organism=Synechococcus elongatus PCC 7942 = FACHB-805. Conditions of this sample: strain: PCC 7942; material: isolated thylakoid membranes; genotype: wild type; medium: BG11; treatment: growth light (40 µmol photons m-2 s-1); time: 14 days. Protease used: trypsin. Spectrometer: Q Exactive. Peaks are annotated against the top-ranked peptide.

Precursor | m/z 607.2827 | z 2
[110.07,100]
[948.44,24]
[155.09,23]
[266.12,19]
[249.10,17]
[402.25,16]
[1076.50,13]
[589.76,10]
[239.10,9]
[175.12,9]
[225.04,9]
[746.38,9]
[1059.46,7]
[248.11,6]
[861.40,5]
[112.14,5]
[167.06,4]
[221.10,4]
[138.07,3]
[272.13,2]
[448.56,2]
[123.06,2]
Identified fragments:
110.07  H immonium
948.44  y_8+
266.12  b_2+
249.10  b_2-NH3+
402.25  y_3+
1076.50  y_9+
175.12  y_1+
746.38  y_6+
1059.46  y_9-NH3+
248.11  b_2-H2O+
861.40  y_7+
272.13  y_2-NH3+
First choice: HQSDQTDLNR
Chance of being right: 0.99
Also possible: n/a
Modified residues: none; Theoretical neutral mass: 1212.5483 Da; Precursor error: +2.1 ppm; Explained intensity: 76%; Backbone bonds with an ion: 6 of 9; Source protein: Phycocyanin linker protein 9K (Synpcc7942_1051, Q31PD8); Residues: 28-37; Organism: Synechococcus elongatus; Termini: one end was not made by the enzyme; Residues the ladder does not order: Q5-D7, L8-N9